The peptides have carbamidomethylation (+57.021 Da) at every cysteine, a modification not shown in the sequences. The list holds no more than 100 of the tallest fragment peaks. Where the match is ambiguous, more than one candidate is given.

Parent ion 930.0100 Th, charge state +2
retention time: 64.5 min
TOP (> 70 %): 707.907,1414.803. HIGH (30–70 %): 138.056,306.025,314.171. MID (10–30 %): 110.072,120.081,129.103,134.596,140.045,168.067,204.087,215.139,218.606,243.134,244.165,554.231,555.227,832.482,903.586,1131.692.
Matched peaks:
903.586: y7
1131.692: y9 +DL
1414.803: y12 +PGE
707.907: y12²⁺
243.134: b2 +EL
314.171: b3 +A
215.139: a2
120.081: immonium F
Leading candidate: ELAMPGEDLKFNLILR
Probability: 90%
Mods: none
Chemical formula: C84H139N21O24S
Theoretical neutral mass: 1858.0023 Da
Error: +1.7 ppm
Protein: Elongation factor Tu, mitochondrial (TUFM, P49411)
Position in protein: 399-414
Measured neutral mass: 1858.005 Da
Residues whose order the peaks leave open: E1-L2, P5-E7, D8-L9, K10-R16

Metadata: Source species: Homo sapiens. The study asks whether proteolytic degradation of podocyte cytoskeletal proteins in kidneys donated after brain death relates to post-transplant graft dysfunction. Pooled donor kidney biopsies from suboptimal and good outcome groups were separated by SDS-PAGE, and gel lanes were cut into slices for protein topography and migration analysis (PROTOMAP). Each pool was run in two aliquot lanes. Recorded for this sample: run type: fraction series; material: kidney cortex biopsy, pooled; fraction: gel slice 14. Enzymatic digestion was performed using trypsin. Note that the instrument was Q Exactive HF.